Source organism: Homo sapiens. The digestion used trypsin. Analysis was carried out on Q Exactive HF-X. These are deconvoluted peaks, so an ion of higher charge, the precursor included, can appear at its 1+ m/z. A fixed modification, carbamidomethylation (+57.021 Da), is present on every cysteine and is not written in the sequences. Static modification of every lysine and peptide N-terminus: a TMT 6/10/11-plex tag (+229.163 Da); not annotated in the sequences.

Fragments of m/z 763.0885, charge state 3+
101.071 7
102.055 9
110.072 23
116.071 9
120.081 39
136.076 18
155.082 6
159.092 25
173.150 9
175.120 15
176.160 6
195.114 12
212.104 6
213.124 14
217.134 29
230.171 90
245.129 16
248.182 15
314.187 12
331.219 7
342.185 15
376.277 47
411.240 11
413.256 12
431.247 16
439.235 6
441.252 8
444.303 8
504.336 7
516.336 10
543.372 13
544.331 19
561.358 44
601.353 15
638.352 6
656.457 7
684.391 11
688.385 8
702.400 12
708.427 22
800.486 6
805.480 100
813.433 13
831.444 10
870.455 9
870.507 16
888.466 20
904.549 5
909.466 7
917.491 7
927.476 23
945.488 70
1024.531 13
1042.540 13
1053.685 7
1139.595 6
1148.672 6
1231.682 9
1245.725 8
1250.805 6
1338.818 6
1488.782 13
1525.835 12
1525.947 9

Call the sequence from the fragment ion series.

Taking the precursor at m/z 763.0885 with its charge of 3+, we get a neutral mass of 2286.244 Da.

y ions: C-terminus first, starting mass water plus a proton (19.018):
y1 376.277: +357.259 = K(+229.16)
y2 504.336: +128.059 = Q
y3 561.358: +57.022 = G
y4 708.427: +147.069 = F
y5 805.480: +97.053 = P
y6 904.549: +99.069 = V
y8 1148.672: +244.123 = possibly F + P, or L/I + M
y9 1245.725: +97.053 = P
Gap between the last y ion and the whole peptide (MH+): 1041.53 = an unassigned stretch

b series, read from the N-terminus, starting from a proton (1.007):
b2 431.247: +430.240 = possibly N + S, after taking off the terminal +229.16
b3 544.331: +113.084 = L/I
b4 601.353: +57.022 = G
b5 702.400: +101.047 = T
b6 831.444: +129.044 = E
b7 888.466: +57.022 = G
b8 945.488: +57.022 = G
b9 1042.540: +97.052 = P
b10 1139.595: +97.055 = P

From these steps alone: <430.240>LGTEGGPP<244.123>VPFGQK. L stands for leucine or isoleucine, which have the same mass.

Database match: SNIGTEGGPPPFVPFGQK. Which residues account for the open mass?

(+229.16)-SN accounts for the 430.240 gap (calc. 430.238).
PF accounts for the 244.123 gap (calc. 244.121).
The peptide's calculated mass is 2286.241 Da.

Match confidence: 99%
Labelled peaks: 101.07 Q immonium | 102.06 E immonium | 120.08 F immonium | 155.08 int GP | 195.11 int PP | 212.10 int GGP | 217.13 int PF-CO | 230.17 whole tag | 245.13 int PF | 342.19 int PPF | 376.28 y1 | 431.25 b2 | 439.24 int PPPF | 441.25 int PPFV | 504.34 y2 | 516.34 a3 | 544.33 b3 | 561.36 y3 | 601.35 b4 | 684.39 b5-H2O | 702.40 b5 | 708.43 y4 | 805.48 y5 | 813.43 b6-H2O | 831.44 b6 | 870.46 b7-H2O | 888.47 b7 | 904.55 y6 | 917.49 a8 | 927.48 b8-H2O | 945.49 b8 | 1024.53 b9-H2O | 1042.54 b9 | 1139.60 b10 | 1148.67 y8 | 1245.73 y9